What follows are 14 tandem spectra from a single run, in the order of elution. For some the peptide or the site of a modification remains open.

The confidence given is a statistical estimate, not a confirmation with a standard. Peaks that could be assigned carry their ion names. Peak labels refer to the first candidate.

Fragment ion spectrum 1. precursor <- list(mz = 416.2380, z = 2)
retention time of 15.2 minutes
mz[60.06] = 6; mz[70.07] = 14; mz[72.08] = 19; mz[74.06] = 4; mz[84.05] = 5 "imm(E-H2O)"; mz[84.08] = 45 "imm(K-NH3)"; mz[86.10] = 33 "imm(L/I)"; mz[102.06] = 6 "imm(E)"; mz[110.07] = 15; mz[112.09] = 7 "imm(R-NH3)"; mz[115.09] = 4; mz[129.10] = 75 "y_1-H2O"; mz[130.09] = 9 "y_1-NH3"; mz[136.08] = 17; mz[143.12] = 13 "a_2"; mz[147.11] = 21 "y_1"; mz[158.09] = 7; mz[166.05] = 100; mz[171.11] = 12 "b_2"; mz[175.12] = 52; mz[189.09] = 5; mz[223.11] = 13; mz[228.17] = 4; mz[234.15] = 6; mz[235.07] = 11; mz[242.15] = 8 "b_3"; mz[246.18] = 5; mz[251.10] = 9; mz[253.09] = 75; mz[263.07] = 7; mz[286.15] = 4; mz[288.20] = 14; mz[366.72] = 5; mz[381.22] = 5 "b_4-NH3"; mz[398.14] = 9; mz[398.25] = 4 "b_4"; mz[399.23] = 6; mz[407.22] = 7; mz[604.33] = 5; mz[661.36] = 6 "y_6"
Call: LGARESAK
Certainty: 0.60

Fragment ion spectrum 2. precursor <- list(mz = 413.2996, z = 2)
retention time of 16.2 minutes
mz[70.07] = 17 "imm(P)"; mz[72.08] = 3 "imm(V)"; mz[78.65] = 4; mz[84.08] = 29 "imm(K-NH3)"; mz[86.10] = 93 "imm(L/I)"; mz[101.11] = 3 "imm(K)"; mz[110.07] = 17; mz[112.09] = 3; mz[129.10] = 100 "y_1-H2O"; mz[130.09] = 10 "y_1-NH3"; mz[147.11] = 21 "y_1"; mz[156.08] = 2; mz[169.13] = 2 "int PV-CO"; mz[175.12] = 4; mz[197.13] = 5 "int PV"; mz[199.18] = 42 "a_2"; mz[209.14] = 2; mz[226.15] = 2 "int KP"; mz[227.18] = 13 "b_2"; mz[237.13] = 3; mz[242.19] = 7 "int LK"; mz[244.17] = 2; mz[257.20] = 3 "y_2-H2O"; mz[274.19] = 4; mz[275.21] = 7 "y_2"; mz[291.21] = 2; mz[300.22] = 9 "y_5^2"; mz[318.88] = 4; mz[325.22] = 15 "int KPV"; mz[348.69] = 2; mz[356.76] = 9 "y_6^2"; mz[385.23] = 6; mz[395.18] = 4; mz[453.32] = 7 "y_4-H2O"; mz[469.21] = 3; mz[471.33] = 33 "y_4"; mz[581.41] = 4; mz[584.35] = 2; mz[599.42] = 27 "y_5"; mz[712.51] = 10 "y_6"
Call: ILKPVKK
Certainty: 0.85
Modifications: none | Molecular formula: C40H76N10O8

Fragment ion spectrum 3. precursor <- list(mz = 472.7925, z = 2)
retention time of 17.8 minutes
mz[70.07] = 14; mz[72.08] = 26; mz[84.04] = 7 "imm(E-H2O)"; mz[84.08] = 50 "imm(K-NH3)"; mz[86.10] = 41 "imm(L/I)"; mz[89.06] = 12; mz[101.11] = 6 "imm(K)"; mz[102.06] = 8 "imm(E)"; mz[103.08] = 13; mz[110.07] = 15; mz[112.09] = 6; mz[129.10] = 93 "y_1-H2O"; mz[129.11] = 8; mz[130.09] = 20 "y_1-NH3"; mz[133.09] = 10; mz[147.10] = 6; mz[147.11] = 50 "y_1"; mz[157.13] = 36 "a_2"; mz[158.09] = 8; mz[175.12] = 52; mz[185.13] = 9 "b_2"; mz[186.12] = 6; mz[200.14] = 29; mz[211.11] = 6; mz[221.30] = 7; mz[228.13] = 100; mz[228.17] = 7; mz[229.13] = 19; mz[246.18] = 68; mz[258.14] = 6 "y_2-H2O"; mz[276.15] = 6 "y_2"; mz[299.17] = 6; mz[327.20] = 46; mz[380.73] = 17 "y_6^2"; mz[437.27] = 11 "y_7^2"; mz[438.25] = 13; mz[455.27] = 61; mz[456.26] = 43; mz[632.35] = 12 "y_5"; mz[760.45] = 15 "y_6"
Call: ALKDKIEK
Certainty: 0.85
Modifications: none | Molecular formula: C42H77N11O13

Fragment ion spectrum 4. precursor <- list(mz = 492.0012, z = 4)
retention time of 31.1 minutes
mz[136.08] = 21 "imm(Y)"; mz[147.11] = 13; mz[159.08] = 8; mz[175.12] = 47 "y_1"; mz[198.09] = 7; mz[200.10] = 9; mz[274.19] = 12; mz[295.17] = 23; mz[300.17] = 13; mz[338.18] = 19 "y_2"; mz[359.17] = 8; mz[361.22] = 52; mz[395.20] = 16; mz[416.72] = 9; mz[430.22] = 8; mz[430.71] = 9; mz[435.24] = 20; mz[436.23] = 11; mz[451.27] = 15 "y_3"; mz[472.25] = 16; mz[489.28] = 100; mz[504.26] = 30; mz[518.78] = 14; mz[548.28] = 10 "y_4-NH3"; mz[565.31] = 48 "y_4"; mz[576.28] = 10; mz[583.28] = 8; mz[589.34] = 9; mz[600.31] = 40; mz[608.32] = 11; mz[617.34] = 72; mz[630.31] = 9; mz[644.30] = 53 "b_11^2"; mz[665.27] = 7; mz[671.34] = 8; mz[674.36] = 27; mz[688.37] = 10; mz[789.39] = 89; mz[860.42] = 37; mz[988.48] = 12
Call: SPQHFHRPDQGINIYR
Certainty: 0.90
Modifications: none | Molecular formula: C87H129N29O24
Probable co-eluting peptide: FREALGDAQQSVR [z=3] - y_2 274.19, y_3 361.22, y_4 489.28, b_4 504.26, b_5 617.34, b_6 674.36, y_6 688.37, b_7 789.39, b_8 860.42, b_9 988.48

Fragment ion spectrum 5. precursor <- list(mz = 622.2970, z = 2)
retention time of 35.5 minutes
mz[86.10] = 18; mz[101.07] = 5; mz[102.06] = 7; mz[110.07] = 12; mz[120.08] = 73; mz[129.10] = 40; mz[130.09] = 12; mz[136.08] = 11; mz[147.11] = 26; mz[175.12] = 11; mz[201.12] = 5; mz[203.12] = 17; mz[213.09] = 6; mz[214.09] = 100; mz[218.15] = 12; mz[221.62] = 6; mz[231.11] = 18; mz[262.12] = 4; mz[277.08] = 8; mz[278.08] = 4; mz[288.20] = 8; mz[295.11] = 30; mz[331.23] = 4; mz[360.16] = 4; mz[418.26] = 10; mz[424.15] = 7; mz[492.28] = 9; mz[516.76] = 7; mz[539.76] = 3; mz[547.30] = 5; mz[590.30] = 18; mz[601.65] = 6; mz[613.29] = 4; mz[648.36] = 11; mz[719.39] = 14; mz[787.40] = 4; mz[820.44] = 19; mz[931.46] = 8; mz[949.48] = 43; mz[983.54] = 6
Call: unidentified

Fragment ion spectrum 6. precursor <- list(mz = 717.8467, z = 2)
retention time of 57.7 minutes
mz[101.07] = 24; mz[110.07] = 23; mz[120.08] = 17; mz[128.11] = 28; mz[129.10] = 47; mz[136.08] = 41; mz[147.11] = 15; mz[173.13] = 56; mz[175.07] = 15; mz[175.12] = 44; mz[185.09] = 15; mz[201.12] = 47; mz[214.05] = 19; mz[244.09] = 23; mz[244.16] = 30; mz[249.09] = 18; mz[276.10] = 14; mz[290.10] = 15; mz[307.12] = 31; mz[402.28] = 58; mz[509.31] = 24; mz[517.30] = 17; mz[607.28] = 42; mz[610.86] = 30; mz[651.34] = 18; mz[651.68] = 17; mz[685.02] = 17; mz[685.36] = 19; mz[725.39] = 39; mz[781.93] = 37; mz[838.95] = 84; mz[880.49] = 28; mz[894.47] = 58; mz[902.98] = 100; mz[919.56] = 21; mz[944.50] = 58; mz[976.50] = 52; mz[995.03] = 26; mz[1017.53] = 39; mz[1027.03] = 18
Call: unidentified

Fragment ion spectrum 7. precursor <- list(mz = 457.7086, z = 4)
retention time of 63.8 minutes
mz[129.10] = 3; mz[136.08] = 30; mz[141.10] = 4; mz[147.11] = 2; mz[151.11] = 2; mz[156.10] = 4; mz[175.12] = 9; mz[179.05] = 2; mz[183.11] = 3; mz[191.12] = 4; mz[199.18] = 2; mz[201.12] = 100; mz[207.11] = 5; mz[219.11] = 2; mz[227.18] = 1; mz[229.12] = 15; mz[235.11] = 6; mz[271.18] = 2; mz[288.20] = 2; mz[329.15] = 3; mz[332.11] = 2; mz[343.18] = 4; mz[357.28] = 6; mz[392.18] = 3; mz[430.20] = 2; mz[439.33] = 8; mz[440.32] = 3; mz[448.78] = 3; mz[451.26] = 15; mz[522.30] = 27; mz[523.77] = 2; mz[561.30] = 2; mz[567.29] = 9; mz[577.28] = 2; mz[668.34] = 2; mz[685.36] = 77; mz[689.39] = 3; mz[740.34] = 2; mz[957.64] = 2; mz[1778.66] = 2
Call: no peptide assigned

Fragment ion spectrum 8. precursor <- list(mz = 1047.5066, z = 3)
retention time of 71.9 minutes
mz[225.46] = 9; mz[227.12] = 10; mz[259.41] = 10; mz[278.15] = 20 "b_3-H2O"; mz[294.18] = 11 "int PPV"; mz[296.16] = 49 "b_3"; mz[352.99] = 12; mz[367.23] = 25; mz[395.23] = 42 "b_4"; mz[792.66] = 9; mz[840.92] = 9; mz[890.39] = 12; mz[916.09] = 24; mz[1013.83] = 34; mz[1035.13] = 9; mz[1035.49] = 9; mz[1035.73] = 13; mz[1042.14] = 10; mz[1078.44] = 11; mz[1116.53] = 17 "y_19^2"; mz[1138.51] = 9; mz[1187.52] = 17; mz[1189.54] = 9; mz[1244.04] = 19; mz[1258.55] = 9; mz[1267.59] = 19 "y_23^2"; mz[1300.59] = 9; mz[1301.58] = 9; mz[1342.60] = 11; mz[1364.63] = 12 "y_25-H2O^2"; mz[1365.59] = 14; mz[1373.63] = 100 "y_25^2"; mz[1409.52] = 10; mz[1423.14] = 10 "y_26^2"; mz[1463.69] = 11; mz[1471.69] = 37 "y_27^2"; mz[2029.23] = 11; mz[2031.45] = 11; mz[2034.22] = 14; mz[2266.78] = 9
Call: TPPVPDSGSANGSFFAPSRDMYSHYVLLK
Certainty: 0.60

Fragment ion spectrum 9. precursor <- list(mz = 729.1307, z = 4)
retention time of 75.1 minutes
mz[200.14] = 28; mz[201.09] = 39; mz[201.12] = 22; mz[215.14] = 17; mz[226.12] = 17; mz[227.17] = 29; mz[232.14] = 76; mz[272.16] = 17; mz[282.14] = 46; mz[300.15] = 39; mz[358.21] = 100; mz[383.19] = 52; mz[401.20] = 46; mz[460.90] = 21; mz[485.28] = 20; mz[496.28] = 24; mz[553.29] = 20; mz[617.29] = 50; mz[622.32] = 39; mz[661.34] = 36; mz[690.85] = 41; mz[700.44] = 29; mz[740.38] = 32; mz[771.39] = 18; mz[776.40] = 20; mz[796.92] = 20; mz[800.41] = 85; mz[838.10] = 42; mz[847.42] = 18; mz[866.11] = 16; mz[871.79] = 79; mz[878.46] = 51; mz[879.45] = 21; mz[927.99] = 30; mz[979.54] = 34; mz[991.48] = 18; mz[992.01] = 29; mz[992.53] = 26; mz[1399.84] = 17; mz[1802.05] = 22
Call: unidentified

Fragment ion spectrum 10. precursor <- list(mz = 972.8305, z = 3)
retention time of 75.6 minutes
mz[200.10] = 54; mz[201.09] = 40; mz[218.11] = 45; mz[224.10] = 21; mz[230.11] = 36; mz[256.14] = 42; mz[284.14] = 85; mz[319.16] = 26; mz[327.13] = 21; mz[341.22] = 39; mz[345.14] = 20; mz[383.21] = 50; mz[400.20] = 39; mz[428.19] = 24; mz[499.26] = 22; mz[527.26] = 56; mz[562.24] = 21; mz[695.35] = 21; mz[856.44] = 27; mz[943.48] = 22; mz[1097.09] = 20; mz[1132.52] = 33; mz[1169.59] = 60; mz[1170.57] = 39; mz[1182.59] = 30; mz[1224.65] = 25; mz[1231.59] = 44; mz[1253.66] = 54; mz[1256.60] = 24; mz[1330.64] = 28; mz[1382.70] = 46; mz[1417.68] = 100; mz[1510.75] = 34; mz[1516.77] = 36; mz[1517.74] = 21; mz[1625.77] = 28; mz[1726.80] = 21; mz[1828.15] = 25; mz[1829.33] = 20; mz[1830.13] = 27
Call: unknown
Part of the spectrum fits: GSPWVSVVDRVAEQDTQA [z=2] - y_2 218.11, y_3 319.16, b_4 428.19, b_5 527.26, y_10 1132.52, y_11 1231.59, b_12 1253.66, y_14 1516.77

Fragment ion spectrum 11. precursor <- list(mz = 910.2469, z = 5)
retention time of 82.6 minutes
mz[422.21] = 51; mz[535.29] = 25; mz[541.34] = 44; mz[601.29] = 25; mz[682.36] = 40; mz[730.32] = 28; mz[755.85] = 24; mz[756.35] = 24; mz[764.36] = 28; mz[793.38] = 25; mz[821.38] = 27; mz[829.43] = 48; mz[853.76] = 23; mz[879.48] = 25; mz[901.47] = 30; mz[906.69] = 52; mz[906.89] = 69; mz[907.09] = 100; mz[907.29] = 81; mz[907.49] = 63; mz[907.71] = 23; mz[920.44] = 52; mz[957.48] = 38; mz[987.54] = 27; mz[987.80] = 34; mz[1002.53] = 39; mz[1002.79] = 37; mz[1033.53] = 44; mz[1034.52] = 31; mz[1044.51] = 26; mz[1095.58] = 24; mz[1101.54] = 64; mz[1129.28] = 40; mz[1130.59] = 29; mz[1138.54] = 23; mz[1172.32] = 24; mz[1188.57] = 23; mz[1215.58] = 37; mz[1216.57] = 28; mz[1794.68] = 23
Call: no reliable match

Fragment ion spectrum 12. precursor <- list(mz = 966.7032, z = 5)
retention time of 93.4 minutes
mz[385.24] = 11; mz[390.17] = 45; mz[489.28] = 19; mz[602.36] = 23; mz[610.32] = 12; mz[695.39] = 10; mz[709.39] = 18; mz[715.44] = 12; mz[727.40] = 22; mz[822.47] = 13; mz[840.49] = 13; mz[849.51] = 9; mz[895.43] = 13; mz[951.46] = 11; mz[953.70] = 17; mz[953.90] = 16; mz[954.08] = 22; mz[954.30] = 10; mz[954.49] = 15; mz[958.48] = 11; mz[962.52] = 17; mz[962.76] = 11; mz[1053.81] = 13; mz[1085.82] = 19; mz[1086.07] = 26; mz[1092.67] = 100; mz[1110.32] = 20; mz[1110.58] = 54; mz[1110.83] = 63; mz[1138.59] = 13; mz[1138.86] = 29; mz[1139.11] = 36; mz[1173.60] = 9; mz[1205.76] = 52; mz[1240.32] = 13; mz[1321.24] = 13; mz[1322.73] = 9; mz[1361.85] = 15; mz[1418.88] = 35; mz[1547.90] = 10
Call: no reliable match

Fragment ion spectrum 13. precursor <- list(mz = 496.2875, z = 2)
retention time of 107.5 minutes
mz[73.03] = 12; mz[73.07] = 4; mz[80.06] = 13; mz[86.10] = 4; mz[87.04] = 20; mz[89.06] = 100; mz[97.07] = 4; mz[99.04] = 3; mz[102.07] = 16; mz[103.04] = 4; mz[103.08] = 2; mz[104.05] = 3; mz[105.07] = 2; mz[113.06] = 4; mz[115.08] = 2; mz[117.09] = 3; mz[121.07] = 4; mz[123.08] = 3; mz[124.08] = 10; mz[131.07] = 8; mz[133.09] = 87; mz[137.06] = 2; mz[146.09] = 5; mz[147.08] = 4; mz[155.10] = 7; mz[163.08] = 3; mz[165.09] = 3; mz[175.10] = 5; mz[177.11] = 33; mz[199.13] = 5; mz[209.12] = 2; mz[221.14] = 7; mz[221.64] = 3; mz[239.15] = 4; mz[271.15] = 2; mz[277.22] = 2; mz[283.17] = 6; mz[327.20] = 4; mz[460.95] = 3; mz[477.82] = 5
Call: not identified

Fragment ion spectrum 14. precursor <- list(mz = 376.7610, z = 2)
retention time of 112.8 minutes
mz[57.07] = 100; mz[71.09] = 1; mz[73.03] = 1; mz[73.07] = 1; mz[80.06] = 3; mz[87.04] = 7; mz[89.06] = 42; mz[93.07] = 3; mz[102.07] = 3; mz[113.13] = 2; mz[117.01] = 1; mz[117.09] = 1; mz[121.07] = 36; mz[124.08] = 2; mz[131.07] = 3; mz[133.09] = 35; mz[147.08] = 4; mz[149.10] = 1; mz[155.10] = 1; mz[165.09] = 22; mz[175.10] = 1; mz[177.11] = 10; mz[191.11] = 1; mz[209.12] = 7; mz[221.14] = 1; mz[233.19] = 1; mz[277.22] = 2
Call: unassigned

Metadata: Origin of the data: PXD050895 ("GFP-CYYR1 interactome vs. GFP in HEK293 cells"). The biological material was derived from Homo sapiens. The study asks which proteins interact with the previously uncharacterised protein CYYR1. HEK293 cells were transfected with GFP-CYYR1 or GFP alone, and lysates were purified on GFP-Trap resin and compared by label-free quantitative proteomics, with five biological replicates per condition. Experimental condition: strain: HEK293; material: cell lysate; extract: GFP-Trap affinity pull-down. The protein sample was treated with trypsin for digestion. Acquisition details: instrument Q Exactive HF-X, fragmentation HCD.